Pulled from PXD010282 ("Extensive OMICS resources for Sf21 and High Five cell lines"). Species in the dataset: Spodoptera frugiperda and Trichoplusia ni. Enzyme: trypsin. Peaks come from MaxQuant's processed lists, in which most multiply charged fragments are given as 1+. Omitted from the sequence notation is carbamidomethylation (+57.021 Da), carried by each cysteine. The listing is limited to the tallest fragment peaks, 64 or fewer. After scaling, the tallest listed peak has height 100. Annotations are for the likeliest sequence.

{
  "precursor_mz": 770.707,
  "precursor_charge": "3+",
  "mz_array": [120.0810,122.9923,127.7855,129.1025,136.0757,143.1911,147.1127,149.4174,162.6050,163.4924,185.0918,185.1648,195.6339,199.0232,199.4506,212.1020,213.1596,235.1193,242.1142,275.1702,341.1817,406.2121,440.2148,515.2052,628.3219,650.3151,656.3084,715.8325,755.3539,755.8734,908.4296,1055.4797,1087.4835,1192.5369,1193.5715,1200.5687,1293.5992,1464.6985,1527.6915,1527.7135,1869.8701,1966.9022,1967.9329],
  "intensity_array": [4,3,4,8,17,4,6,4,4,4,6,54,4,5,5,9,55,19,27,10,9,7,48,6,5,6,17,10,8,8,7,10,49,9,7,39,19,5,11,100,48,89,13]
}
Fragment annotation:
- 147.1127: y1
- 275.1702: y3
- 406.2121: y4
- 908.4296: y8
- 1055.4797: y9
- 1192.5369: y10
- 1293.5992: y11
- 715.8325: y12^2
- 1527.7135: y13
- 1869.8701: y17
- 1966.9022: y18
- 656.3084: y18^3
- 213.1596: b2
- 628.3219: b12^2
- 129.1025: y1-H2O
- 755.3539: y13-H2O^2
- 185.1648: a2
- 212.1020: int PGG
- 235.1193: int PH
- 440.2148: int PGGID
- 120.0810: imm(F)
Rank 1: LVMPGGIDPHTHFELEMMGAK 99%
Modifications: none
Bonds covered: 12 of 20
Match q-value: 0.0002
Precursor neutral mass: 2309.099 Da